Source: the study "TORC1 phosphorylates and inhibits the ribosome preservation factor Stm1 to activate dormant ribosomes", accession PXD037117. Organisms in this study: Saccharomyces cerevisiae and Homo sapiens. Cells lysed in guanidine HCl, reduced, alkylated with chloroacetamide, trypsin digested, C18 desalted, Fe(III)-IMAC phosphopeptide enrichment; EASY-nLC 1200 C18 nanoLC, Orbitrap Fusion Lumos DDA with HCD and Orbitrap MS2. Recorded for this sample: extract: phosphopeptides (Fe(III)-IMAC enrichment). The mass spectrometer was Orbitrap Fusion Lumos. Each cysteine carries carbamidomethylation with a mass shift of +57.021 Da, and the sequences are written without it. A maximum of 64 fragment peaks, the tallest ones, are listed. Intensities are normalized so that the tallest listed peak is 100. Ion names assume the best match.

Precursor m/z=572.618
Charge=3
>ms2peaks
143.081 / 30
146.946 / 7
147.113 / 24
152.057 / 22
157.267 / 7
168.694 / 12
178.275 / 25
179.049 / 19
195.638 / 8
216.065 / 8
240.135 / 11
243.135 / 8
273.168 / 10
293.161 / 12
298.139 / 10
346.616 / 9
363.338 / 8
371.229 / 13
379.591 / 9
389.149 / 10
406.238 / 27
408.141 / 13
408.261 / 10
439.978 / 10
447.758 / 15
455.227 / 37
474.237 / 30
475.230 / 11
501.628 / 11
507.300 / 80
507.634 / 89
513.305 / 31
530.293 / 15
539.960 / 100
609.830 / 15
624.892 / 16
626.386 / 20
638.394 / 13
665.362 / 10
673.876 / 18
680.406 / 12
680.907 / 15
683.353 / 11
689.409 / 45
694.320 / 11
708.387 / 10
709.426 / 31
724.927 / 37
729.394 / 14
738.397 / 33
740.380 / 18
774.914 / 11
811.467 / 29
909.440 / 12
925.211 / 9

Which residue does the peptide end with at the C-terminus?
Lysine (K).

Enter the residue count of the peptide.
The peptide has 14 residues.

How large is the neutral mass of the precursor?
1714.832 Da, found by subtracting 1.00728 from the m/z and multiplying the difference by 3.

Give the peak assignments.
147.113 → y1 +K
683.353 → y5
909.440 → y7 +PE
455.227 → y7^2+
143.081 → b2 +AA
513.305 → b5 +EKI
626.386 → b6 +L
811.467 → y7-H3PO4
406.238 → y7-H3PO4^2+
609.830 → y10-H3PO4^2+
673.876 → y11-H3PO4^2+
738.397 → y12-H3PO4^2+
709.426 → b7-H3PO4
539.960 → parent-H3PO4^3+
371.229 → int. EKI

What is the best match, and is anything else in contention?
AAEKILT(ph)PES(ph)QLKK, 0.99